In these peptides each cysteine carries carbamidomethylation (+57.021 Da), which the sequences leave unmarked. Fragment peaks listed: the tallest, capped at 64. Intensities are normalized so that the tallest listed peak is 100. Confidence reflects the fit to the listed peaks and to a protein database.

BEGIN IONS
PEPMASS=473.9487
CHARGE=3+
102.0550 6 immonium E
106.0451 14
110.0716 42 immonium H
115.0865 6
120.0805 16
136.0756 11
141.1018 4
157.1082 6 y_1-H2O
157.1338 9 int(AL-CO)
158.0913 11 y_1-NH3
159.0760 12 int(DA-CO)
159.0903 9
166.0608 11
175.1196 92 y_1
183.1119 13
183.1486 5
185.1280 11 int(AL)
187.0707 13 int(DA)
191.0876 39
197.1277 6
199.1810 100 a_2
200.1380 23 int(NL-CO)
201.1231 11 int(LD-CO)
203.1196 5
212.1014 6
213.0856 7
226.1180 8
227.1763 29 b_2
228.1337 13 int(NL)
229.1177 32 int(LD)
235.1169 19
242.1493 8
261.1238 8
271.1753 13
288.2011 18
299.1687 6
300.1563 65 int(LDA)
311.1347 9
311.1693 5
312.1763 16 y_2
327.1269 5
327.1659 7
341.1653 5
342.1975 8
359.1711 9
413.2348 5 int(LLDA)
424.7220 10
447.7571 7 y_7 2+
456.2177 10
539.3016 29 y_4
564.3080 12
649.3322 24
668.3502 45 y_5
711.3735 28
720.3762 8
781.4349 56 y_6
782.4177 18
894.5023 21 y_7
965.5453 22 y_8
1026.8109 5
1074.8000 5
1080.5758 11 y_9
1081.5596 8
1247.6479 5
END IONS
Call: LLLDALLENLHR
Estimated confidence: 99%
Competing matches: -
Modifications: none
Calculated mass: 1418.8245 Da
Matched intensity: 63%
Protein's organism: Streptomyces rimosus
Residues the ladder does not order: N9-L10

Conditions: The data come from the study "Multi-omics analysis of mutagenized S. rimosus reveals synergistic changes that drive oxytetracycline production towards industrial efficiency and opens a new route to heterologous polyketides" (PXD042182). The material is from Streptomyces rimosus subsp. rimosus. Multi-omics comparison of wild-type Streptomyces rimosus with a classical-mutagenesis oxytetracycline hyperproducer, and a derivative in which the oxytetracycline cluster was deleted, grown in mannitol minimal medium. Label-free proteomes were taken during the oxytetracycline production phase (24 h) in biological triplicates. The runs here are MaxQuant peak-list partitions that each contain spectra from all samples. Conditions of this sample: material: cells. The protein sample was treated with trypsin for digestion. The mass spectrometer was Q Exactive HF. These are deconvoluted peaks, so an ion of higher charge, the precursor included, can appear at its 1+ m/z.